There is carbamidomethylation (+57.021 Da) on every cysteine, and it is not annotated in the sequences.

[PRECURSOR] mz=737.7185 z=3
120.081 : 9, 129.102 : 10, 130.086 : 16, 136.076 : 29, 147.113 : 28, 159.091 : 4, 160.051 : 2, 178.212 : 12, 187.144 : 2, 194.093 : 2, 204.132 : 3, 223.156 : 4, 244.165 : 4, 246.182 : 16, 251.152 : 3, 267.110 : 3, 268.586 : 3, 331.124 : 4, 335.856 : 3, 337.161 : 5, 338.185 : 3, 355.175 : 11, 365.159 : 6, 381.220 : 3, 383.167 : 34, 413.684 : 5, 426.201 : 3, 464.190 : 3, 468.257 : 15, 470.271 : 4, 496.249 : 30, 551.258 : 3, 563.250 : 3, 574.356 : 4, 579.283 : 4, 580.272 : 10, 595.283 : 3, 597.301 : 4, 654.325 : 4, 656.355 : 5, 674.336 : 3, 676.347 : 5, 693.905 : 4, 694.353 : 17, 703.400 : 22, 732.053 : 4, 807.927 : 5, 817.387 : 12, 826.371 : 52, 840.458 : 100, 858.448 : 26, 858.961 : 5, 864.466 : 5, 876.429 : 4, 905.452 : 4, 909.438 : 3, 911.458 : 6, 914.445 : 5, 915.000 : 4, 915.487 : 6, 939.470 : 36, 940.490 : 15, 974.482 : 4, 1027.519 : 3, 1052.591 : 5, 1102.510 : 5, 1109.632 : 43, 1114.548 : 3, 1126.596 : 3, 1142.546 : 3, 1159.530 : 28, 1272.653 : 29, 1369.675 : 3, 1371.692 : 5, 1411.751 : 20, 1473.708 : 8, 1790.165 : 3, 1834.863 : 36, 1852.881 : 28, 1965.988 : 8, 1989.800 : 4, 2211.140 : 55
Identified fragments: {"147.113": "y(1) +K", "246.182": "y(2) +V", "574.356": "y(5) +NTL", "703.400": "y(6) +E", "840.458": "y(7) +H", "470.271": "y(8)(2+) +V", "1109.632": "y(10) +GL", "807.927": "y(15)(2+)", "858.448": "y(16)(2+) +T", "915.000": "y(17)(2+) +I", "383.167": "b(4)", "496.249": "b(5) +I", "597.301": "b(6) +T", "654.325": "b(7) +G", "826.371": "b(9) +GD", "413.684": "b(9)(2+)", "1102.510": "b(11) +LY", "1159.530": "b(12) +G", "580.272": "b(12)(2+)", "1371.692": "b(14) +LV", "876.429": "b(17)(2+) +HEN", "1852.881": "b(18) +T", "1965.988": "b(19) +L", "129.102": "y(1)-H2O", "130.086": "y(1)-NH3", "365.159": "b(4)-H2O", "579.283": "b(6)-H2O", "1834.863": "b(18)-H2O", "974.482": "b(19)-H2O(2+)", "355.175": "a(4)", "468.257": "a(5)", "732.053": "precursor-NH3(3+)", "2211.140": "precursor", "223.156": "internal HI-CO", "251.152": "internal HI", "267.110": "internal HE", "331.124": "internal TGGD", "338.185": "internal SHI", "136.076": "immonium Y"}
Peptide: TGSHITGGDLYGLVHENTLVK
Reliability: secure
Molecular formula: C97H155N27O32
Precursor error: +0.2 ppm
Bond coverage: 15 of 20
Protein: H(+)-transporting two-sector ATPase (LOC113496116, A0A7E5VRS4)
Protein positions: 143-163
Organism: Trichoplusia ni

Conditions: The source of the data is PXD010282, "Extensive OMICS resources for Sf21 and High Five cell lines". The study covers Spodoptera frugiperda and Trichoplusia ni. Sample conditions: strain: High Five; material: cells; extract: tryptic peptides, high pH reversed-phase prefractionated; method: MaxQuant Andromeda peak list, HCD FTMS. Proteins were subjected to digestion with trypsin. Where isotope peaks gave a fragment's charge, it was converted to its singly charged m/z.